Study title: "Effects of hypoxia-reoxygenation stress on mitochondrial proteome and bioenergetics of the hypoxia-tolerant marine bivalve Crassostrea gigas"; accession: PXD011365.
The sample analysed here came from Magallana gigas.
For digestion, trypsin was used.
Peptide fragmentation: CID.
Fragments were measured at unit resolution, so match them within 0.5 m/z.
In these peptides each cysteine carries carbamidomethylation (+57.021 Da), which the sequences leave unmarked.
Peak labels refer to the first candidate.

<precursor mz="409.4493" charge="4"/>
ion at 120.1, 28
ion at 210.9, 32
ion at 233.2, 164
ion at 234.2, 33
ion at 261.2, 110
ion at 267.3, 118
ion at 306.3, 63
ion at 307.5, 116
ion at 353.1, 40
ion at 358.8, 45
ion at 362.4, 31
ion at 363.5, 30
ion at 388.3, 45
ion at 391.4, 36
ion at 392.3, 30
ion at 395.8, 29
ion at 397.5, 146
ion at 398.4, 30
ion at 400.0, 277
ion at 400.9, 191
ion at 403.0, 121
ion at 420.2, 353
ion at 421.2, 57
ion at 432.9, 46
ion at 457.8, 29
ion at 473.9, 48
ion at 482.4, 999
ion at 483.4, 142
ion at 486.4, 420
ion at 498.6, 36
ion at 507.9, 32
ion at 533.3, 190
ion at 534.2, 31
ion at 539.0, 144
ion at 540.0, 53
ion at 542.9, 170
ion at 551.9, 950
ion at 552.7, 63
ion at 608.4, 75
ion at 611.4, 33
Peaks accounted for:
y2 +MR 306.3
y3 +N 420.2
y4 +L 533.3
b4 388.3
b9²⁺ 457.8
b10²⁺ +G 486.4
b11²⁺ +M 551.9
b12²⁺ +L 608.4
b11-H2O²⁺ 542.9
y4²⁺ or b8³⁺ 267.3
b8²⁺ or b12-H2O³⁺ 400.0
y3 iso1 421.2
y4 iso1 534.2
ID: SKN[+0.9840]GRPTGDGMLNMR - 90%
Calculated monoisotopic mass: 1633.7665 Da
Matched intensity: 50%
Backbone bonds with an ion: 6 of 14
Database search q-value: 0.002
Observed mass: 1633.768 Da